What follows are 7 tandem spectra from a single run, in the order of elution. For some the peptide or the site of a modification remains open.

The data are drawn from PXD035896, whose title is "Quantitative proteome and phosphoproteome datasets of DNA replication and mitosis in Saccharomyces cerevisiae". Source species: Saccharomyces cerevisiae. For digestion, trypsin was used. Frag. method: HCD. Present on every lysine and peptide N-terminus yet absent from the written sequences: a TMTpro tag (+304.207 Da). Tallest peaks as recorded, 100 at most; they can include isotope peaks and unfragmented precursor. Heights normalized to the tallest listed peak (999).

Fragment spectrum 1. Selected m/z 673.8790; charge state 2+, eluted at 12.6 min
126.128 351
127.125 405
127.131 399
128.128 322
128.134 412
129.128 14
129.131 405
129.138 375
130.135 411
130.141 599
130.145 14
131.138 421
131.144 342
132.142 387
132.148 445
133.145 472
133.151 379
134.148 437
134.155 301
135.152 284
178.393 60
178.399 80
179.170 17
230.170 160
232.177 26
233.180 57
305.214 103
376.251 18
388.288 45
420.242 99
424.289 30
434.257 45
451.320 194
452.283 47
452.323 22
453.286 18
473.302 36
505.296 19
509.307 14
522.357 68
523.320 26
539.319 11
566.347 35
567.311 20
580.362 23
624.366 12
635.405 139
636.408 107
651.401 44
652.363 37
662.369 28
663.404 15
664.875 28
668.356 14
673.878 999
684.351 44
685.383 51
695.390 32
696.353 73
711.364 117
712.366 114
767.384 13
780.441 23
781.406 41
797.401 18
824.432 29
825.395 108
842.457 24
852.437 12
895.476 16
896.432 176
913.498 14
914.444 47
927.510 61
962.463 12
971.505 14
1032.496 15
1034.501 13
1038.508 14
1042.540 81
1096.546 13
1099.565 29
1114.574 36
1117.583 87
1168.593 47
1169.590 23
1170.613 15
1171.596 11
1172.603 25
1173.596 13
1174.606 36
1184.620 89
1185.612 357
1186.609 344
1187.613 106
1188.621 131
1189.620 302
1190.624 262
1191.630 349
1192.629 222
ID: FGSDPSK as its M+1 isotope (50%)
Labelled peaks:
| m/z | ion |
|---|---|
| 451.320 | y(1) |
| 635.405 | y(3) |
| 452.283 | b(1) |
| 509.307 | b(2) |
| 711.364 | b(4) |
| 424.289 | a(1) |
| 664.875 | precursor-NH3++ |
| 305.214 | tag ion |
| 126.128 | tag reporter |
| 127.125 | tag reporter |
| 127.131 | tag reporter |
| 128.128 | tag reporter |
| 128.134 | tag reporter |
| 129.128 | tag reporter |
| 129.131 | tag reporter |
| 129.138 | tag reporter |
| 130.135 | tag reporter |
| 130.141 | tag reporter |
| 130.145 | tag reporter |
| 131.138 | tag reporter |
| 131.144 | tag reporter |
| 132.142 | tag reporter |
| 132.148 | tag reporter |
| 133.145 | tag reporter |
| 133.151 | tag reporter |
| 134.148 | tag reporter |
| 134.155 | tag reporter |
| 135.152 | tag reporter |
| 452.323 | y(1) 13C |
| 453.286 | b(1) 13C |
| 636.408 | y(3) 13C |
| 712.366 | b(4) 13C |

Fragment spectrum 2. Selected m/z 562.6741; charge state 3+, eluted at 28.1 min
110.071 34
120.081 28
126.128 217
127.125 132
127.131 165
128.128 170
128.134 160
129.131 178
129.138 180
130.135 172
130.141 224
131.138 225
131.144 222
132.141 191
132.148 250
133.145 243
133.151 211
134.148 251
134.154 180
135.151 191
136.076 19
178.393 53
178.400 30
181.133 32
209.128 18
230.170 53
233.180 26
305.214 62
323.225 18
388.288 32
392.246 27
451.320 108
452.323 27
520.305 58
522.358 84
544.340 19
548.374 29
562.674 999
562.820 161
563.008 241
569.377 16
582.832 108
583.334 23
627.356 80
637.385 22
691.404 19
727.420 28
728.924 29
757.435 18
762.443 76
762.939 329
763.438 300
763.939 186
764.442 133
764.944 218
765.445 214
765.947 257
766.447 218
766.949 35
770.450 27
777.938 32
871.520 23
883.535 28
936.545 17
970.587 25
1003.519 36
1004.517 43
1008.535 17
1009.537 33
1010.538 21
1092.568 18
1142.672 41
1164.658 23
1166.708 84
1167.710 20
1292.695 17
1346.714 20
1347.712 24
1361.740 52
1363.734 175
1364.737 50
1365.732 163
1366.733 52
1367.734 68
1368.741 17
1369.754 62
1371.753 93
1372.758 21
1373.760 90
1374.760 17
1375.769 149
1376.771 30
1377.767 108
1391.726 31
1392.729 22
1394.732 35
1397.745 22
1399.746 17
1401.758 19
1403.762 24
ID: SQPVVVIDAK and a sodium ion in place of a proton (+21.982 Da), position not fixed by the fragments (40%)
Labelled peaks:
| m/z | ion |
|---|---|
| 451.320 | y(1) |
| 522.358 | y(2) |
| 871.520 | y(5) |
| 970.587 | y(6) |
| 1166.708 | y(8) |
| 392.246 | b(1) |
| 520.305 | b(2) |
| 1164.658 | b(8) |
| 562.674 | precursor+++ |
| 305.214 | tag ion |
| 126.128 | tag reporter |
| 127.125 | tag reporter |
| 127.131 | tag reporter |
| 128.128 | tag reporter |
| 128.134 | tag reporter |
| 129.131 | tag reporter |
| 129.138 | tag reporter |
| 130.135 | tag reporter |
| 130.141 | tag reporter |
| 131.138 | tag reporter |
| 131.144 | tag reporter |
| 132.141 | tag reporter |
| 132.148 | tag reporter |
| 133.145 | tag reporter |
| 133.151 | tag reporter |
| 134.148 | tag reporter |
| 134.154 | tag reporter |
| 135.151 | tag reporter |
| 452.323 | y(1) 13C |
| 563.008 | precursor+++ 13C |
| 1167.710 | y(8) 13C |

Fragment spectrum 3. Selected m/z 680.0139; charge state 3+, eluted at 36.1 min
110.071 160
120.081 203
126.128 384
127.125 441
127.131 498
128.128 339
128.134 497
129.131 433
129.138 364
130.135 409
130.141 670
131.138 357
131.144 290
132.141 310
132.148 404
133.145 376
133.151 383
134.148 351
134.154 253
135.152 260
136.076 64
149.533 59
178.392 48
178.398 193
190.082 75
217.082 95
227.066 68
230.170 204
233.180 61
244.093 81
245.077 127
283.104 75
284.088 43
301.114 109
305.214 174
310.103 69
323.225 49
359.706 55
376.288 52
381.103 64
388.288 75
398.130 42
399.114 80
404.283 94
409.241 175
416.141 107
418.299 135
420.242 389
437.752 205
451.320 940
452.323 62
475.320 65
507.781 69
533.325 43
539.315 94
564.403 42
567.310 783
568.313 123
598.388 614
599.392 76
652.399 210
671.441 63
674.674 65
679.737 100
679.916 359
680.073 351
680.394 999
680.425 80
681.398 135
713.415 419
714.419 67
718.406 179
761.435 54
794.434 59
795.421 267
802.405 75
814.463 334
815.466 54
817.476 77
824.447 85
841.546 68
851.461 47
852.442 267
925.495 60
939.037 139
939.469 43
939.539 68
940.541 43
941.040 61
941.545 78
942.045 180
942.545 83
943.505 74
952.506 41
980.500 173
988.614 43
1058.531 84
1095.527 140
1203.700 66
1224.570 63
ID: DFLN(deam)GQDETDFK (95%)
Labelled peaks:
| m/z | ion |
|---|---|
| 451.320 | y(1) |
| 598.388 | y(2) |
| 713.415 | y(3) |
| 814.463 | y(4) |
| 943.505 | y(5) |
| 1058.531 | y(6) |
| 420.242 | b(1) |
| 567.310 | b(2) |
| 795.421 | b(4) |
| 852.442 | b(5) |
| 980.500 | b(6) |
| 1095.527 | b(7) |
| 1224.570 | b(8) |
| 925.495 | y(5)-H2O |
| 539.315 | a(2) |
| 652.399 | a(3) |
| 824.447 | a(5) |
| 952.506 | a(6) |
| 217.082 | int(TD) |
| 227.066 | int(DE-H2O) |
| 244.093 | int(QD) |
| 245.077 | int(DE) |
| 301.114 | int(N(deam)GQ) |
| 416.141 | int(N(deam)GQD) |
| 120.081 | immonium F |
| 305.214 | tag ion |
| 126.128 | tag reporter |
| 127.125 | tag reporter |
| 127.131 | tag reporter |
| 128.128 | tag reporter |
| 128.134 | tag reporter |
| 129.131 | tag reporter |
| 129.138 | tag reporter |
| 130.135 | tag reporter |
| 130.141 | tag reporter |
| 131.138 | tag reporter |
| 131.144 | tag reporter |
| 132.141 | tag reporter |
| 132.148 | tag reporter |
| 133.145 | tag reporter |
| 133.151 | tag reporter |
| 134.148 | tag reporter |
| 134.154 | tag reporter |
| 135.152 | tag reporter |
| 452.323 | y(1) 13C |
| 568.313 | b(2) 13C |
| 599.392 | y(2) 13C |
| 714.419 | y(3) 13C |
| 815.466 | y(4) 13C |

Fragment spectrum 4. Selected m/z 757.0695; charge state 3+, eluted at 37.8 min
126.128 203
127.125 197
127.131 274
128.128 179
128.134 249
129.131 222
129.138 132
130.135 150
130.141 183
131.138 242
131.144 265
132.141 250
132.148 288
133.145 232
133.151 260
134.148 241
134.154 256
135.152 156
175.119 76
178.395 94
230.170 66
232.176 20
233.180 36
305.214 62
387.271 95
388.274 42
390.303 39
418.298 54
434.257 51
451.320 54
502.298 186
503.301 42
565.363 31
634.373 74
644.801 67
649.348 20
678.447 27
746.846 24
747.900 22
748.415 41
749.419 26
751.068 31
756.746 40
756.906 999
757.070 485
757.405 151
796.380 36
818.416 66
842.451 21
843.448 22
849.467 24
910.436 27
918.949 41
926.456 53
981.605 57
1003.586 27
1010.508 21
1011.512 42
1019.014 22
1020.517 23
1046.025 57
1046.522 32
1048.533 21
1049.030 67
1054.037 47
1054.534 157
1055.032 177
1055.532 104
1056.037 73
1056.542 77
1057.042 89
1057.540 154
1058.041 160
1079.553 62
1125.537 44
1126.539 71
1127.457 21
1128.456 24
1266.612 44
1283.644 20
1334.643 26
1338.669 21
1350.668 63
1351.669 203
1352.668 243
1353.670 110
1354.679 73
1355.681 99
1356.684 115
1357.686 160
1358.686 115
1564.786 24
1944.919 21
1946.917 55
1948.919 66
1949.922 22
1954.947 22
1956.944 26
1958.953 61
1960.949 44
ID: LTDASSNSADGFVINK and a sodium ion in place of a proton (+21.982 Da), position not fixed by the fragments (40%)
Labelled peaks:
| m/z | ion |
|---|---|
| 451.320 | y(1) |
| 565.363 | y(2) |
| 678.447 | y(3) |
| 981.605 | y(6) |
| 1564.786 | y(12) |
| 818.416 | y(13)++ |
| 926.456 | y(15)++ |
| 418.298 | b(1) |
| 634.373 | b(3) |
| 390.303 | a(1) |
| 751.068 | precursor-H2O+++ |
| 757.070 | precursor+++ |
| 305.214 | tag ion |
| 126.128 | tag reporter |
| 127.125 | tag reporter |
| 127.131 | tag reporter |
| 128.128 | tag reporter |
| 128.134 | tag reporter |
| 129.131 | tag reporter |
| 129.138 | tag reporter |
| 130.135 | tag reporter |
| 130.141 | tag reporter |
| 131.138 | tag reporter |
| 131.144 | tag reporter |
| 132.141 | tag reporter |
| 132.148 | tag reporter |
| 133.145 | tag reporter |
| 133.151 | tag reporter |
| 134.148 | tag reporter |
| 134.154 | tag reporter |
| 135.152 | tag reporter |
| 757.405 | precursor+++ 13C |

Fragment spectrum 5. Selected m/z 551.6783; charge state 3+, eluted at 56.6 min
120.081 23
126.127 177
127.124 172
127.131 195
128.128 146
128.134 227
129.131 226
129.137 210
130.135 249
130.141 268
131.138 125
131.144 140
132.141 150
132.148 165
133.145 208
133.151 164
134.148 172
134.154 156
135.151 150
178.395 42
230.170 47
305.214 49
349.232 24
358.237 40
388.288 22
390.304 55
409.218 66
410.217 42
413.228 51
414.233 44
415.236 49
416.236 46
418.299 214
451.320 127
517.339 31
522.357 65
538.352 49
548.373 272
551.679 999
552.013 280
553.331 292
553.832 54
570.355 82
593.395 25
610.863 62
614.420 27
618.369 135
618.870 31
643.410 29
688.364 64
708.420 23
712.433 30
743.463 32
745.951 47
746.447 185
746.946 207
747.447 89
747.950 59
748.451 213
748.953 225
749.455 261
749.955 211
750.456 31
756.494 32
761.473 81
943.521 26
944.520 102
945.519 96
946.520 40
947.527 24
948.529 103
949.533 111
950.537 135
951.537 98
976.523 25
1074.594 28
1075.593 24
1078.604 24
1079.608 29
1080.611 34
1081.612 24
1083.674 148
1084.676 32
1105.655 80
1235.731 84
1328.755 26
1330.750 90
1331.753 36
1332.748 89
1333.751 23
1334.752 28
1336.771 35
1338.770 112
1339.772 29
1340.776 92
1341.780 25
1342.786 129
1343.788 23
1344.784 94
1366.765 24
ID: LPQILVDPK with a sodium ion in place of a proton (+21.982 Da); the site is not settled (90%)
Labelled peaks:
| m/z | ion |
|---|---|
| 451.320 | y(1) |
| 548.373 | y(2) |
| 1235.731 | y(8) |
| 618.369 | y(8)++ |
| 418.299 | b(1) |
| 643.410 | b(3) |
| 756.494 | b(4) |
| 1105.655 | b(7) |
| 390.304 | a(1) |
| 551.679 | precursor+++ |
| 305.214 | tag ion |
| 126.127 | tag reporter |
| 127.124 | tag reporter |
| 127.131 | tag reporter |
| 128.128 | tag reporter |
| 128.134 | tag reporter |
| 129.131 | tag reporter |
| 129.137 | tag reporter |
| 130.135 | tag reporter |
| 130.141 | tag reporter |
| 131.138 | tag reporter |
| 131.144 | tag reporter |
| 132.141 | tag reporter |
| 132.148 | tag reporter |
| 133.145 | tag reporter |
| 133.151 | tag reporter |
| 134.148 | tag reporter |
| 134.154 | tag reporter |
| 135.151 | tag reporter |
| 552.013 | precursor+++ 13C |
| 618.870 | y(8)++ 13C |

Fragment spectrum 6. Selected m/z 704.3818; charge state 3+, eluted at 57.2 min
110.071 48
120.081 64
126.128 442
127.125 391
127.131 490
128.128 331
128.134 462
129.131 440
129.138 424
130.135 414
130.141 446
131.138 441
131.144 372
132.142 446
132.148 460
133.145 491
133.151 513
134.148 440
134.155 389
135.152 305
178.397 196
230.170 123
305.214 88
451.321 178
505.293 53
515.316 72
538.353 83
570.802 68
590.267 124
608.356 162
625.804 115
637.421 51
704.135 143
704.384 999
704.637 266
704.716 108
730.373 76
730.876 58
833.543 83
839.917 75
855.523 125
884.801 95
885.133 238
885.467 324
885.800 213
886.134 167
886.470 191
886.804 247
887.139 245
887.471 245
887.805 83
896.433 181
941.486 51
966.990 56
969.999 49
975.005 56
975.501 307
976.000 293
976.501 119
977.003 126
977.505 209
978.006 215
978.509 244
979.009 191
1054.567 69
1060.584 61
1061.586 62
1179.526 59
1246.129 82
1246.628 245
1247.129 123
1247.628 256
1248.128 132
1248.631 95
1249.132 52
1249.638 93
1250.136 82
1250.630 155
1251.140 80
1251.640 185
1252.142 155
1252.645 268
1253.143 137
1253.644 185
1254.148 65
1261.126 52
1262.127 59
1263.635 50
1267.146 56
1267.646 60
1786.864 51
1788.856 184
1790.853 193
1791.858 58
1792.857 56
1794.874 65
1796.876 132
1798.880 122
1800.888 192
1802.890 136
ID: no reliable match

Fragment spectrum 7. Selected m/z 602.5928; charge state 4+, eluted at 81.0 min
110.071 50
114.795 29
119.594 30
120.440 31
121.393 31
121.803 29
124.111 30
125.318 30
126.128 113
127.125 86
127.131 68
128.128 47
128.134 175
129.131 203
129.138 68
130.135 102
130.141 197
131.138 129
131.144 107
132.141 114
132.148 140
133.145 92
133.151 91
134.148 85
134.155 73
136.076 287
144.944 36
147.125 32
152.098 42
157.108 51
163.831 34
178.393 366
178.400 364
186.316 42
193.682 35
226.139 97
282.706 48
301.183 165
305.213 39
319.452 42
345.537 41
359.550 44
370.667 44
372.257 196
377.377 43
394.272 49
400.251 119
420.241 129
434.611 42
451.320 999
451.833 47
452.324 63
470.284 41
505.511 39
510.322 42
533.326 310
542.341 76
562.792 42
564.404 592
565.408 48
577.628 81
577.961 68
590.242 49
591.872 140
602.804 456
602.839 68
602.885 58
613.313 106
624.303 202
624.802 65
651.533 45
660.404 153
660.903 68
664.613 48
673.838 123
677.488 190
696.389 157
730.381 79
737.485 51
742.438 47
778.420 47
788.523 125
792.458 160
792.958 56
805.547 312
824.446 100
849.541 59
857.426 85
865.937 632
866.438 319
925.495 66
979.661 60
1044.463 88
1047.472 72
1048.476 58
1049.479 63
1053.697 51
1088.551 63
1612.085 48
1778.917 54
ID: none found